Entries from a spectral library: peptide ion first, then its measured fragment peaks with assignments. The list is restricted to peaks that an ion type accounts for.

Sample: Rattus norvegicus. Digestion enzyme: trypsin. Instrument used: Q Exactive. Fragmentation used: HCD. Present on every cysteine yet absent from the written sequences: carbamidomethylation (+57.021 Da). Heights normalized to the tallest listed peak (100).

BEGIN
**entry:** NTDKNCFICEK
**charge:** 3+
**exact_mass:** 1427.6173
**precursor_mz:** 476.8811
m/z | intensidade | atribuição
147.1127 | 100.0 | y1
188.1030 | 15.2 | a2
199.0717 | 11.6 | b2-NH3
216.0983 | 11.7 | b2
258.1459 | 21.6 | y2-H2O
276.1554 | 19.9 | y2
436.1862 | 81.9 | y3
549.2723 | 63.6 | y4
696.3356 | 21.0 | y5
856.3672 | 12.5 | y6
970.4144 | 22.0 | y7
END
Certainty: 99%